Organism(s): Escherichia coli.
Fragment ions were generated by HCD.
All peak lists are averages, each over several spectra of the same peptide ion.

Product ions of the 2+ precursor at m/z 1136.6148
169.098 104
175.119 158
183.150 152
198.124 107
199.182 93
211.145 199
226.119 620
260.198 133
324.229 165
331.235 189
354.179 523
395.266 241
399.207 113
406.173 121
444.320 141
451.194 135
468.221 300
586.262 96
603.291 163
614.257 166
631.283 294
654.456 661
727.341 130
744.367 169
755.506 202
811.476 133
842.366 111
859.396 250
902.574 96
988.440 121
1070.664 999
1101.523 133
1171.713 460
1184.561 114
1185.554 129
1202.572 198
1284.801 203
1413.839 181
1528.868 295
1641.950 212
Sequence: PQQNYLDELTPAFTPLLAIK
Certainty: 0.99
PTMs: none | Elemental formula: C106H166N24O31 | Calculated mass: 2271.2151 Da | Matched intensity: 93% | Bond coverage: 15 of 19 | Order not shown by the fragments: P1-Q2, P11-A12, P15-L16, I19-K20
Peak labels:
1070.664: y(10)
654.456: y(6)
226.119: b(2)
354.179: b(3)
1171.713: y(11)
468.221: b(4)
1528.868: y(14)
631.283: b(5)
859.396: b(7)
395.266: internal PLLA
1641.950: y(15)
1284.801: y(12)
755.506: y(7)
211.145: internal PL
1202.572: b(10)
331.235: y(3)
1413.839: y(13)
744.367: b(6)
614.257: b(5)-NH3
324.229: internal PLL
603.291: a(5)
183.150: internal PL-CO
444.320: y(4)
451.194: b(4)-NH3
1101.523: b(9)
260.198: y(2)
727.341: b(6)-NH3
1185.554: b(10)-NH3
988.440: b(8)
406.173: internal QNY
1184.561: b(10)-H2O
842.366: b(7)-NH3
198.124: a(2)
169.098: internal PA
902.574: y(8)